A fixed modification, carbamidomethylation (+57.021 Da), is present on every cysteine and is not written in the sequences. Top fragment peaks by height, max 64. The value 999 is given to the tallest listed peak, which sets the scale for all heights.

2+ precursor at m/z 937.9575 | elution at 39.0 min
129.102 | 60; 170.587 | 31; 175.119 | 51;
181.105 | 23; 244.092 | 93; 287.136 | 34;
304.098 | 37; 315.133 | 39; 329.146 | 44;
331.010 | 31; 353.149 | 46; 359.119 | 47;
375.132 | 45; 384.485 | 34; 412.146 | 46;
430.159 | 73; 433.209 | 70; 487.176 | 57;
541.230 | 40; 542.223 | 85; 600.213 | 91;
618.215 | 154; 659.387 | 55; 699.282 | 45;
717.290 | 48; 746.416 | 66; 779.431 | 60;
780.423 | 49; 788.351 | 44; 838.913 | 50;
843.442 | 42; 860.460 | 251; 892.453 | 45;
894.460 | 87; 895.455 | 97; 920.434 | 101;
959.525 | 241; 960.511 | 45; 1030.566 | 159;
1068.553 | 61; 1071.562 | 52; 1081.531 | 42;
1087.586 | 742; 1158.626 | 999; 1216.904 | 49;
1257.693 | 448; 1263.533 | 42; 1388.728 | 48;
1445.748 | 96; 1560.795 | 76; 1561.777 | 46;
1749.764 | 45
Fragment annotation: 175.12 = y1 +R, 659.39 = y6, 746.42 = y7 +S, 860.46 = y8 +N, 959.53 = y9 +V, 1030.57 = y10 +A, 1087.59 = y11 +G, 1158.63 = y12 +A, 1257.69 = y13 +V, 1388.73 = y14 +M, 1445.75 = y15 +G, 1560.80 = y16 +D, 244.09 = b3 +AGD, 315.13 = b4 +A, 430.16 = b5 +D, 487.18 = b6 +G, 618.22 = b7 +M, 717.29 = b8 +V, 843.44 = y8-17, 412.15 = b5-18, 600.21 = b7-18, 699.28 = b8-18, 287.14 = a4, 304.10 = DGM internal, 359.12 = GDAD internal, 375.13 = ADGM internal
Ranked matches: {"AGDADGMVAGAVNSSANVLR": "secure, 99%"}
PTMs: none; Formula: C75H127N25O29S; Precursor mass error: +2.8 ppm; Matched intensity: 75%; Backbone bonds with an ion: 13 of 19; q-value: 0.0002; Protein match: Phosphate acetyltransferase (pta, B0M9X1); Protein positions: 114-133; Observed mass: 1873.900 Da

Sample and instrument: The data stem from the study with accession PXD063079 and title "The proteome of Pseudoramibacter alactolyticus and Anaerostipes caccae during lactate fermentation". Species listed for the study: Anaerostipes caccae and Pseudoramibacter alactolyticus. Protease for the digest: trypsin. MS2 spectra: HCD, acquired on Q Exactive.